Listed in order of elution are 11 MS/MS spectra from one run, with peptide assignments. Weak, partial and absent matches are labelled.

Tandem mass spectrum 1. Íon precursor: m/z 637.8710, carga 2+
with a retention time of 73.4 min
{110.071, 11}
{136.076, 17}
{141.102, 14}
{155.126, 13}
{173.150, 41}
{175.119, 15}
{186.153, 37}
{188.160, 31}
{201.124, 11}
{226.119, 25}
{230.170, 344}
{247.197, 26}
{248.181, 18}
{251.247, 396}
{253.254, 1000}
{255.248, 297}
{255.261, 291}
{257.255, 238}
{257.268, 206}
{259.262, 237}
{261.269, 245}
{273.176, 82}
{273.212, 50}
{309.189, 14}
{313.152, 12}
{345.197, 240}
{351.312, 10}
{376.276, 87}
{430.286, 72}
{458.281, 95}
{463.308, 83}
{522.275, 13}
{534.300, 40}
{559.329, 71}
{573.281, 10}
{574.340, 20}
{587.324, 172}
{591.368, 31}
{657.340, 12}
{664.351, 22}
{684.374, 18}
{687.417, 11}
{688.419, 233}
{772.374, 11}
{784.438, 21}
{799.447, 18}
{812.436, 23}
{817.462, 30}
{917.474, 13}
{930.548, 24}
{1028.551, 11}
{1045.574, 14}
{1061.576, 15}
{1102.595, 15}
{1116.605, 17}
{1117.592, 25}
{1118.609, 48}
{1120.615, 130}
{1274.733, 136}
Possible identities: not identified
Neutral mass: 1273.727 Da

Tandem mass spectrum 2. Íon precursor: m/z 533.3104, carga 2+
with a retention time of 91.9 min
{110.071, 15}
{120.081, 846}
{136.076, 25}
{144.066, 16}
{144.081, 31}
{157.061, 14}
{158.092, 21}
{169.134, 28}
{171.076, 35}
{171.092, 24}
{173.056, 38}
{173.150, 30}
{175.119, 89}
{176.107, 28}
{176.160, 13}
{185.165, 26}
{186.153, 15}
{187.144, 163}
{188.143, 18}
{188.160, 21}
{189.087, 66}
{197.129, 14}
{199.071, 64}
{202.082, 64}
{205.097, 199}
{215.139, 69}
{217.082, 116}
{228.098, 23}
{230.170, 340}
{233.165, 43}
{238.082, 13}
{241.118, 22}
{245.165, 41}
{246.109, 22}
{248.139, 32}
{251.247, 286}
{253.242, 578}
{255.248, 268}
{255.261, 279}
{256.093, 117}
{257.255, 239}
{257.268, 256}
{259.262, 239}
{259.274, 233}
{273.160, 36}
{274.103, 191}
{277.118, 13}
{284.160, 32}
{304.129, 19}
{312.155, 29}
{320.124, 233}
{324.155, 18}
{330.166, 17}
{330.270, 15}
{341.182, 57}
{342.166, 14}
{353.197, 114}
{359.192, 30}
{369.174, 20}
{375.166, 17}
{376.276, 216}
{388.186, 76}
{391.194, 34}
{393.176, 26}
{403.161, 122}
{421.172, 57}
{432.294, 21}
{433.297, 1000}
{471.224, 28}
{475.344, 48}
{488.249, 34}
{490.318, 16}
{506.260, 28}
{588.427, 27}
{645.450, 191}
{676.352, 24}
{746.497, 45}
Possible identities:
* FGDTLVGK[TMT6plex]: high
Source protein: Filamin (MGAL_10B000650, A0A8B6DL76)
Residues: 894-901
Neutral mass: 1064.606 Da
Annotation: y(1) 376.276 | y(2) 433.297 | y(4) 645.450 | y(5) 746.497 | b(2) 205.097 | b(3) 320.124 | b(4) 421.172 | b(4)-H2O 403.161 | a(4) 393.176 | internal-GDT-H2O 256.093 | internal-GDT 274.103 | internal-DTL-H2O 312.155 | internal-DTL 330.166 | Imm-F 120.081 | whole tag 230.170

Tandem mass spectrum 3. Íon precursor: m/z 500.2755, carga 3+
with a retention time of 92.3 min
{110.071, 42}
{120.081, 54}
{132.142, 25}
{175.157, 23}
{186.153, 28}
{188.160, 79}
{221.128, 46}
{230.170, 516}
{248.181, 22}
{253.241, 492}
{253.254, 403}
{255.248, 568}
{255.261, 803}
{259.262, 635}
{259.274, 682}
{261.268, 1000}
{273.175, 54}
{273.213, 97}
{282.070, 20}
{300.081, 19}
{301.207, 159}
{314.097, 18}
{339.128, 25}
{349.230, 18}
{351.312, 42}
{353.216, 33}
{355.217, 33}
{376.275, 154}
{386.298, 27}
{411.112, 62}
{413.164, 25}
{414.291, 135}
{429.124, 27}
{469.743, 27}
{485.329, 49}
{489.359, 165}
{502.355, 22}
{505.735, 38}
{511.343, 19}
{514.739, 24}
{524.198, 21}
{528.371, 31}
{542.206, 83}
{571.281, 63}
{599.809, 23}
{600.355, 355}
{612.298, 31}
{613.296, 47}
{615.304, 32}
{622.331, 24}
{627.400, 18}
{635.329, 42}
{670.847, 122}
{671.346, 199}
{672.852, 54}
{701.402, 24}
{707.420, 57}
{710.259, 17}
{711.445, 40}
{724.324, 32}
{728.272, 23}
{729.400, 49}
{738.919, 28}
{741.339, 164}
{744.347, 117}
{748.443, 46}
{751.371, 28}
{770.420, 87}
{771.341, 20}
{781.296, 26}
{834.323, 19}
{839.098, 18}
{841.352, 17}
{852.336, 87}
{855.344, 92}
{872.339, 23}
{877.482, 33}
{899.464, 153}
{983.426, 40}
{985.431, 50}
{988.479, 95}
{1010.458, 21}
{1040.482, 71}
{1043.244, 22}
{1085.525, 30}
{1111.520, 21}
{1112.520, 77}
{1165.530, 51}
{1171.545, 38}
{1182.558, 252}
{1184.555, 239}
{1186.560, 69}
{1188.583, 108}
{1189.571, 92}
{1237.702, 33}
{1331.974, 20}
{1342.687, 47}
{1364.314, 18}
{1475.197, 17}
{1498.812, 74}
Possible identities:
* [TMT6plex]-ALADEGSDIK[TMT6plex] with a sodium ion in place of a proton (+21.982 Da); the site is not settled: low
Neutral mass: 1497.805 Da
Annotation: y(1) 376.275 | y(2) 489.359 | y(5) 748.443 | y(6) 899.464 | y(8) 1085.525 | y(9)^2+ 599.809 | b(1) 301.207 | b(2) 414.291 | b(3) 485.329 | b(4) 600.355 | b(8) 1010.458 | a(1) 273.213 | a(2) 386.298 | parent 1498.812 | whole tag 230.170

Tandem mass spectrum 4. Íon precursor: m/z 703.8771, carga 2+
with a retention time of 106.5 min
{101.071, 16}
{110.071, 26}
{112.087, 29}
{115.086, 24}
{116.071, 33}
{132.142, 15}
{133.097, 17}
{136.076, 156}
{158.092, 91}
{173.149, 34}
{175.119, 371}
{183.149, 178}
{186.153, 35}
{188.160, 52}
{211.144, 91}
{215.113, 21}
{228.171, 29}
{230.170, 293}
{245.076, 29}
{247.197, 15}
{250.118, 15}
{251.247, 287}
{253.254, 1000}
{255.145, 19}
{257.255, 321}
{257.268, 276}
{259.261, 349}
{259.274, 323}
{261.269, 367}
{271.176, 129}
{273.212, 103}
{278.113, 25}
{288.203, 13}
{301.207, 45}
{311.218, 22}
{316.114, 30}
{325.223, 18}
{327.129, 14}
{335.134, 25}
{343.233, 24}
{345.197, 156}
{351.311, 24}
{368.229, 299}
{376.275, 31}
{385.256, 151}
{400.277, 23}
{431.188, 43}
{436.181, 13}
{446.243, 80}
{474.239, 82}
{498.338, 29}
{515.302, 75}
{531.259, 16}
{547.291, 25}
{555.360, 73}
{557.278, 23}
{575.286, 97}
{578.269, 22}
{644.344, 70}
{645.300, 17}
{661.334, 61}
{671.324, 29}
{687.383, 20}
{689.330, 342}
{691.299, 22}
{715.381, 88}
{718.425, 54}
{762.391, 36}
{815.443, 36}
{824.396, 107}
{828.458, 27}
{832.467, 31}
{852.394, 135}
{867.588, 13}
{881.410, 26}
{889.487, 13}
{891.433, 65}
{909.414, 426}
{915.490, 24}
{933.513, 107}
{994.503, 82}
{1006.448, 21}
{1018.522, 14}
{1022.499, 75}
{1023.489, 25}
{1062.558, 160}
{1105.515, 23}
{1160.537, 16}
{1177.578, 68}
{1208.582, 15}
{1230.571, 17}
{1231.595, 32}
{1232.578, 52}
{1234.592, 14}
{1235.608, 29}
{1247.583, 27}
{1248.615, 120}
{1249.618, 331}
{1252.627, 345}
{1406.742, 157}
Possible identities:
* [TMT6plex]-AVDEALAQM[Oxidation]GR picked at isotope +1: low
Neutral mass: 1405.740 Da (M+1 peak)
Annotation: y(1) 175.119 | y(5) 578.269 | y(7) 762.391 | y(8) 891.433 | b(1) 301.207 | b(2) 400.277 | b(3) 515.302 | b(4) 644.344 | b(5) 715.381 | b(6) 828.458 | y(1)-NH3 158.092 | y(2)-NH3 215.113 | a(1) 273.212 | a(5) 687.383 | Imm-Q 101.071 | Imm-R-NH3 112.087 | whole tag 230.170

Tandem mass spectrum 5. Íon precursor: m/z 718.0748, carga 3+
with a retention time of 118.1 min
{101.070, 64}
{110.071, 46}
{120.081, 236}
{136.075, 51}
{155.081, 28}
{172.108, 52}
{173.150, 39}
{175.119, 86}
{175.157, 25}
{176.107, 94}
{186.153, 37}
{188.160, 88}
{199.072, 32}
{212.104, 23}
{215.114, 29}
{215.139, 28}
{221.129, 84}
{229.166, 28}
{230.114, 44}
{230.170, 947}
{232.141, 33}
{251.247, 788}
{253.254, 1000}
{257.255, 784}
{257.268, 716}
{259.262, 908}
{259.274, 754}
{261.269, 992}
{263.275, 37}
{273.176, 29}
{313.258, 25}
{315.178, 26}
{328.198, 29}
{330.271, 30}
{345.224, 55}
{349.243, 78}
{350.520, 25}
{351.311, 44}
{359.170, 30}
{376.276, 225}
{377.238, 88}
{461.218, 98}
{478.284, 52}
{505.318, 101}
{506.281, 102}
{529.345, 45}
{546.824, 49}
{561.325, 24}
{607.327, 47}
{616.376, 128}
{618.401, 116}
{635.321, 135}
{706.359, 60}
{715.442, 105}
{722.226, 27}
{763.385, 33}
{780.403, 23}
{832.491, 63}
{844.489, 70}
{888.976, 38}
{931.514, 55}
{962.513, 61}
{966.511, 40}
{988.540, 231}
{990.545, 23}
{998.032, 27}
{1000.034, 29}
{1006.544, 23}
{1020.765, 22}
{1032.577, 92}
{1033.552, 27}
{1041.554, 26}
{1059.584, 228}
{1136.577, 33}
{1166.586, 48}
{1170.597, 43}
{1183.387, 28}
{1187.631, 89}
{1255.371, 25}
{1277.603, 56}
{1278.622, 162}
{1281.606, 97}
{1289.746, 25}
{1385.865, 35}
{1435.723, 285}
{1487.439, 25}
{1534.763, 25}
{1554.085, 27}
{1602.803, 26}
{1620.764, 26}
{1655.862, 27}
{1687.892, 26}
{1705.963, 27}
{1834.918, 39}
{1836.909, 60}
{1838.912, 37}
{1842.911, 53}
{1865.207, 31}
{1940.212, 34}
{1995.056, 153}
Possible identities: unassigned
Neutral mass: 2151.203 Da

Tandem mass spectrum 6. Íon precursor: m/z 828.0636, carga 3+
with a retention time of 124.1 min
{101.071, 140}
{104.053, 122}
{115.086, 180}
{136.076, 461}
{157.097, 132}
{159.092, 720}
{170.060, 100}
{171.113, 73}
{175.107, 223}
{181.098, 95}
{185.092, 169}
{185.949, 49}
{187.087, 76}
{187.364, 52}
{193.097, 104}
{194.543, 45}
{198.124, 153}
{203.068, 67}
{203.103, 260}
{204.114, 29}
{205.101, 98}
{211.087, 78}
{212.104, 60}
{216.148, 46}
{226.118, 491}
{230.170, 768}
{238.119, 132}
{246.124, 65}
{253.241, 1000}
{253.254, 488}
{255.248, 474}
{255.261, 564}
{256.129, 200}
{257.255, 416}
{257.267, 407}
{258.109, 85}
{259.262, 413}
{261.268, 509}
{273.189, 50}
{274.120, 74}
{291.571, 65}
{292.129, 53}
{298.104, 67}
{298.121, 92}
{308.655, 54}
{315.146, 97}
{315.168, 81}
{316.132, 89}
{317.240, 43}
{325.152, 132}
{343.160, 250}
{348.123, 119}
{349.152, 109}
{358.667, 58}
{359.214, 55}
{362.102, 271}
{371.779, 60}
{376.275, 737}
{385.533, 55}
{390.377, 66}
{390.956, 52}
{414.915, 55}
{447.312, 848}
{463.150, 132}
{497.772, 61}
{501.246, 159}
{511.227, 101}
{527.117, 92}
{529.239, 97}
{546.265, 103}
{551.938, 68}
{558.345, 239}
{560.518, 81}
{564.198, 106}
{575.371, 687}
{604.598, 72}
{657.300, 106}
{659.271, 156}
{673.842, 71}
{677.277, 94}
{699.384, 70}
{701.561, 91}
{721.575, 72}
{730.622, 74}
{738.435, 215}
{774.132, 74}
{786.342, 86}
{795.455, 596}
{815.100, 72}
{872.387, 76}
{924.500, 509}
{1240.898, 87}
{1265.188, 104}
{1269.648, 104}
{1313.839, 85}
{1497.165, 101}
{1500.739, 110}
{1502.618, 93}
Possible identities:
* TTMDDLPQPTGSWQEGYQAK[TMT6plex]: high
Source protein: Deltamethrin resistance protein prag01 domain-containing protein (MGAL_10B012472, A0A8B6CSF1)
Residues: 40-59
Neutral mass: 2481.169 Da
Annotation: y(1) 376.275 | y(2) 447.312 | y(3) 575.371 | y(4) 738.435 | y(5) 795.455 | y(6) 924.500 | b(2) 203.103 | b(5) 564.198 | b(6) 677.277 | y(3)-NH3 558.345 | b(2)-H2O 185.092 | b(3)-H2O 316.132 | b(6)-H2O 659.271 | a(2) 175.107 | internal-PTG-H2O 238.119 | internal-PTG 256.129 | internal-PTGS 343.160 | internal-TMD 348.123 | internal-GYQ 349.152 | internal-MDD 362.102 | internal-TMDD 463.150 | internal-PTGSW 529.239 | internal-PTGSWQ 657.300 | Imm-Q 101.071 | Imm-M 104.053 | Imm-Y 136.076 | Imm-W 159.092 | whole tag 230.170

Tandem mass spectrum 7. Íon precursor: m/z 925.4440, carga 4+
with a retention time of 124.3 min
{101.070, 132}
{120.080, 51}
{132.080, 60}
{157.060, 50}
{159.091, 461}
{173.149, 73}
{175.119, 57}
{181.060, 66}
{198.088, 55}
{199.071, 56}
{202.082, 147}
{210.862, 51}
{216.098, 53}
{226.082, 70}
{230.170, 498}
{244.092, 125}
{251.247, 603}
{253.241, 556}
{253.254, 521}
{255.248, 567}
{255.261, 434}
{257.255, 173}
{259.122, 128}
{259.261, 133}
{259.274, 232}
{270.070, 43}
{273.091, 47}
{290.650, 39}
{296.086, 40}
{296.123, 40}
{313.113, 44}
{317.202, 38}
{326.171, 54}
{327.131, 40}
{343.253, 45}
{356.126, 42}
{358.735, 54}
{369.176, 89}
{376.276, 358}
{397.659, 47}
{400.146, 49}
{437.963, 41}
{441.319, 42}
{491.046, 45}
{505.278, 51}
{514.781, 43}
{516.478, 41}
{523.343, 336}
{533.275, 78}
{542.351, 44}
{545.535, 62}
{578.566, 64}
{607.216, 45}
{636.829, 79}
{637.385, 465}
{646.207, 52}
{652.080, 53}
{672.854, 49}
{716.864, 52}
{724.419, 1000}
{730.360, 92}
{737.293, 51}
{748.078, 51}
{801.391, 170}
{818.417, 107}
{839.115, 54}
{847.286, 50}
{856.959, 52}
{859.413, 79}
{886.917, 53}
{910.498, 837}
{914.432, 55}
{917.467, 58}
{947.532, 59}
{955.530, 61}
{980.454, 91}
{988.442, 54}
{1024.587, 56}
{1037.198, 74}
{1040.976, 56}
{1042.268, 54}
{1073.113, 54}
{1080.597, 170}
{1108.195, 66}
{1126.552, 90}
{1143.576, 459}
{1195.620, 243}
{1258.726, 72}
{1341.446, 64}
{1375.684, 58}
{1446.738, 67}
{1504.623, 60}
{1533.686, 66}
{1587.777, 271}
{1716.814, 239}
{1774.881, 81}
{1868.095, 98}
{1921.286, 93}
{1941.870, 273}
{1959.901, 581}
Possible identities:
* [TMT6plex]-SSEERPLDQTSQEQDQSNSQN[Deamidated]GIWSNFK[TMT6plex]: high
Source protein: Vitellogenin (MGAL_10B083961, A0A8B6F3S5)
Residues: 1132-1159
Neutral mass: 3697.747 Da
Annotation: y(1) 376.276 | y(2) 523.343 | y(3) 637.385 | y(4) 724.419 | y(5) 910.498 | y(7) 1080.597 | y(8) 1195.620 | b(1) 317.202 | b(3) 533.275 | b(5) 818.417 | b(7)^2+ 514.781 | b(8) 1143.576 | b(11)^2+ 730.360 | b(12) 1587.777 | b(13) 1716.814 | b(15) 1959.901 | b(15)^2+ 980.454 | b(5)-NH3 801.391 | b(8)-NH3 1126.552 | b(14)-NH3^2+ 914.432 | b(15)-H2O 1941.870 | a(3) 505.278 | internal-SQ-H2O 198.088 | internal-SN 202.082 | internal-SQ 216.098 | internal-DQ 244.092 | internal-PLD 326.171 | Imm-Q 101.070 | Imm-F 120.080 | Imm-W 159.091 | whole tag 230.170

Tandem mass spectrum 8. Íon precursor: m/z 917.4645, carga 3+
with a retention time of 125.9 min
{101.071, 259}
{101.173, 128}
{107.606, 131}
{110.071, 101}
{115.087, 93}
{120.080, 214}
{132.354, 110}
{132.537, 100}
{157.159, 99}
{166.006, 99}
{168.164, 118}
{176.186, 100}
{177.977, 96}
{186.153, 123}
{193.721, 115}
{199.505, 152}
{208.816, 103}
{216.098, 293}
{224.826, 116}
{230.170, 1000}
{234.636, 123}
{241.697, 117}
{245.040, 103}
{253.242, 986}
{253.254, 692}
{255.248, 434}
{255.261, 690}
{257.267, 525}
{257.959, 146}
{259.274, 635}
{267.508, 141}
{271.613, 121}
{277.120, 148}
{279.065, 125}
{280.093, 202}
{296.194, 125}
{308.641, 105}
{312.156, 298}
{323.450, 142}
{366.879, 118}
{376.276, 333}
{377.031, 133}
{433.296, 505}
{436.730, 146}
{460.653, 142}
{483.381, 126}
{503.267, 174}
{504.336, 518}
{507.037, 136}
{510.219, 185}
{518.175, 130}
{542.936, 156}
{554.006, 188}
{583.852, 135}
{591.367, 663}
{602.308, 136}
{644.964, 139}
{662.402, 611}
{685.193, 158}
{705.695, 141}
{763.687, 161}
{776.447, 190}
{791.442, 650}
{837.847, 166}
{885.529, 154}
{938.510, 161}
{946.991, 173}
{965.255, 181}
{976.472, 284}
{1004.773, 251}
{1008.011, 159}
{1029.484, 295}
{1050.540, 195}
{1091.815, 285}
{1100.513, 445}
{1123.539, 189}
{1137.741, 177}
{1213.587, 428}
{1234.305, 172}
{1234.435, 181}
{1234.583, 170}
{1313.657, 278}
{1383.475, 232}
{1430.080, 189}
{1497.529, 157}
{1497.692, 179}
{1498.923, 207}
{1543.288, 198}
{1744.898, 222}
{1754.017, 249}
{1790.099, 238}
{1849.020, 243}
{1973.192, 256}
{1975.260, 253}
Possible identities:
* ISELDDRAEALQQGASQFEASAGK[TMT6plex]: high
Source protein: Vesicle-associated membrane protein 3 (MGAL_10B049667, A0A8B6GH37)
Residues: 169-192
Neutral mass: 2749.372 Da
Annotation: y(1) 376.276 | y(2) 433.296 | y(3) 504.336 | y(4) 591.367 | y(5) 662.402 | y(6) 791.442 | y(7) 938.510 | b(9) 1029.484 | b(10) 1100.513 | b(11) 1213.587 | b(3)-H2O 312.156 | internal-GAS 216.098 | Imm-Q 101.071 | Imm-F 120.080 | whole tag 230.170

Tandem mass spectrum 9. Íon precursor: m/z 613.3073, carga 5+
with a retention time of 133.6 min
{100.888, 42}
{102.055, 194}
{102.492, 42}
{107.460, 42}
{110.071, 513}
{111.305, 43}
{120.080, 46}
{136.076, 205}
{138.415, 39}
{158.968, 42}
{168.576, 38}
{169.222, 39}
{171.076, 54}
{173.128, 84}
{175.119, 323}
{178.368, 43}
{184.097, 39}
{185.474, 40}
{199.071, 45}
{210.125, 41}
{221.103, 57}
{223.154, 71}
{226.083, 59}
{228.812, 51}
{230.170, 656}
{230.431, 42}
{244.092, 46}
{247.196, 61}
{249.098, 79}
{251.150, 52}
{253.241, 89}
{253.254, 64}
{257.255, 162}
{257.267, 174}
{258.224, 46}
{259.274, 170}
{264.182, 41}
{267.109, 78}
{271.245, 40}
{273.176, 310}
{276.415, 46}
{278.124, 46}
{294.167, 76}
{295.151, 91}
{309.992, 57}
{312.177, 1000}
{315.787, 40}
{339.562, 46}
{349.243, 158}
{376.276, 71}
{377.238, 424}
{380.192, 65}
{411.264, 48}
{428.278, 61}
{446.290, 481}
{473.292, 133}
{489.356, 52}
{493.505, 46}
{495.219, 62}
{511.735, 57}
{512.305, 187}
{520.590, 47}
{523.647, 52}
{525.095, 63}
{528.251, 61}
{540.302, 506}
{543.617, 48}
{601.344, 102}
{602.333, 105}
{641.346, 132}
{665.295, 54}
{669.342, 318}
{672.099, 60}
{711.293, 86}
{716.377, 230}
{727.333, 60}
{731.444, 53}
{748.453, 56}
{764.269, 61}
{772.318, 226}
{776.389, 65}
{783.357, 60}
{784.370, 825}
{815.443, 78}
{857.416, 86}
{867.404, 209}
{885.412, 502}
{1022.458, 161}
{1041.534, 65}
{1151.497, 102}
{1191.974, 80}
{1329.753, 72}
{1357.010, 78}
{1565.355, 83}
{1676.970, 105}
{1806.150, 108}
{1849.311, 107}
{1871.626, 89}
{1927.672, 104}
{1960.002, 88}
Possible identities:
* [TMT6plex]-FYEDTVN[Deamidated]K[TMT6plex]ENVIEHLEDTDHR: low
* [TMT6plex]-FYEDTVNK[TMT6plex]EN[Deamidated]VIEHLEDTDHR: low
Neutral mass: 3061.500 Da
Annotation for the leading candidate: y(1) 175.119 | y(2) 312.177 | y(4) 528.251 | y(6) 772.318 | y(8) 1022.458 | y(8)^2+ 511.735 | y(9) 1151.497 | b(1) 377.238 | b(2) 540.302 | b(3) 669.342 | b(4) 784.370 | b(5) 885.412 | y(2)-H2O 294.167 | y(2)-NH3 295.151 | b(5)-H2O 867.404 | a(1) 349.243 | a(2) 512.305 | a(3) 641.346 | a(5) 857.416 | internal-HL-CO 223.154 | internal-EN-H2O 226.083 | internal-EN 244.092 | internal-EH-H2O 249.098 | internal-HL 251.150 | internal-EH 267.109 | internal-IEH 380.192 | internal-N[Deamidated]K[TMT6plex] 473.292 | internal-HLED 495.219 | internal-N[Deamidated]K[TMT6plex]E 602.333 | internal-N[Deamidated]K[TMT6plex]EN 716.377 | Imm-E 102.055 | Imm-H 110.071 | Imm-F 120.080 | Imm-Y 136.076 | whole tag 230.170

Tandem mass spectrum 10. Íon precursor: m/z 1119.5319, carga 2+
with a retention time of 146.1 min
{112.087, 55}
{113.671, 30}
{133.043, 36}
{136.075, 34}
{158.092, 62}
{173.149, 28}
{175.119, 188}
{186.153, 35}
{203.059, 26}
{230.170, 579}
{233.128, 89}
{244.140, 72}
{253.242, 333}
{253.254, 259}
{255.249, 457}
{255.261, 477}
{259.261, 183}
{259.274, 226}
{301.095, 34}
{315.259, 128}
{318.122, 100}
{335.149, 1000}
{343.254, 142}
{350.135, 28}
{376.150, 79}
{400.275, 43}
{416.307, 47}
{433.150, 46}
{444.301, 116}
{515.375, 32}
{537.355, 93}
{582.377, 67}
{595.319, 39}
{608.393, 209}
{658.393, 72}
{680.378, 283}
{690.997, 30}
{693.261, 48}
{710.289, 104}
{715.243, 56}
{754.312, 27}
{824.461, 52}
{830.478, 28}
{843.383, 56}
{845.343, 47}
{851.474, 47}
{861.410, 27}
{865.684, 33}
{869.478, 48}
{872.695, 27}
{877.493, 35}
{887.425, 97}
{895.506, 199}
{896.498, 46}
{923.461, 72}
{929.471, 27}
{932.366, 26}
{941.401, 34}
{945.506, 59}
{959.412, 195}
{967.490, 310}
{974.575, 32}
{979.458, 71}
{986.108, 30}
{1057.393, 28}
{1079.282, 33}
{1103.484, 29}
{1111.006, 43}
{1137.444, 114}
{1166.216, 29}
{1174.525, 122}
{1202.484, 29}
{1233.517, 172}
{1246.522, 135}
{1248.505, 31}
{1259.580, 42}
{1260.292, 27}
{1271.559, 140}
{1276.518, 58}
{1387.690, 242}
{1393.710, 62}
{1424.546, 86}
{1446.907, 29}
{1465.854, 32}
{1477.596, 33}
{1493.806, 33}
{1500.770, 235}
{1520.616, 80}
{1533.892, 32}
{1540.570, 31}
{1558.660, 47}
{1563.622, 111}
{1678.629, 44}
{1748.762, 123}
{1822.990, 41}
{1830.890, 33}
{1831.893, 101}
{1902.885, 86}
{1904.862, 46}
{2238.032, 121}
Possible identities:
* [TMT6plex]-LTVDTADYEGVIPYDC[Carbamidomethyl]R with a sodium ion in place of a proton (+21.982 Da); the site is not settled: high
Source protein: ZP domain-containing protein (MGAL_10B092355B, A0A8B6GH00)
Residues: 201-217
Neutral mass: 2237.049 Da
Annotation: y(1) 175.119 | y(2) 335.149 | y(5) 710.289 | y(8) 979.458 | y(10) 1271.559 | y(13) 1558.660 | b(1) 343.254 | b(2) 444.301 | b(4) 680.378 | b(7) 967.490 | b(9) 1259.580 | y(1)-NH3 158.092 | y(2)-NH3 318.122 | y(3)-NH3 433.150 | y(5)-NH3 693.261 | a(1) 315.259 | a(2) 416.307 | a(3) 515.375 | parent-NH3^2+ 1111.006 | internal-ADY 350.135 | internal-PYD 376.150 | Imm-R-NH3 112.087 | Imm-C(cam) 133.043 | Imm-Y 136.075 | whole tag 230.170

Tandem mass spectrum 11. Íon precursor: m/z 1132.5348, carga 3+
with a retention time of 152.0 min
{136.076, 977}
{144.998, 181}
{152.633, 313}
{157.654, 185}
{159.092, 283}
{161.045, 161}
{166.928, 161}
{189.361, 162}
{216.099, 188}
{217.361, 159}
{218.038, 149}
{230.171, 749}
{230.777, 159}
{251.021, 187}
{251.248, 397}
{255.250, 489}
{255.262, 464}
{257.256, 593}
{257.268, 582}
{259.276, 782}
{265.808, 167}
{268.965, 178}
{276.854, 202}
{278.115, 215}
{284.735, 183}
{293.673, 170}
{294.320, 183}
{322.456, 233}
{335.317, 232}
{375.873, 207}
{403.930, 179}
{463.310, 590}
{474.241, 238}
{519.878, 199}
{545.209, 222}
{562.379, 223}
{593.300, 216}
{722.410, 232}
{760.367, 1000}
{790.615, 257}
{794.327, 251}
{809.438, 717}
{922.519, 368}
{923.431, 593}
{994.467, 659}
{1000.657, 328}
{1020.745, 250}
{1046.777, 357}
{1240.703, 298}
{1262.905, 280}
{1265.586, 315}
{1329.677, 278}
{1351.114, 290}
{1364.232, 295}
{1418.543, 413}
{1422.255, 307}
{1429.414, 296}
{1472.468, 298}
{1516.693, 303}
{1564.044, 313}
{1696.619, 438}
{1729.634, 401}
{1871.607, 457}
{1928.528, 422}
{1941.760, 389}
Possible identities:
* [TMT6plex]-EDGTQYAYNVNGENTATNDWLSC[Carbamidomethyl]VSK[TMT6plex] picked at isotope +1: moderate
Neutral mass: 3394.583 Da (M+1 peak)
Annotation: y(2) 463.310 | y(3) 562.379 | y(4) 722.410 | y(5) 809.438 | y(6) 922.519 | b(2) 474.241 | b(5) 760.367 | b(6) 923.431 | b(7) 994.467 | Imm-Y 136.076 | Imm-W 159.092 | whole tag 230.171

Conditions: The sample analysed here came from Mytilus galloprovincialis. Protein extraction, acetone precipitation, TCEP reduction, iodoacetamide alkylation, trypsin digestion, TMT10plex labelling, multiplexing and pre-fractionation into 8 fractions; LC-ESI-MS/MS on an LTQ Orbitrap Elite. Protease used: trypsin. Analysis was carried out on LTQ Orbitrap Elite.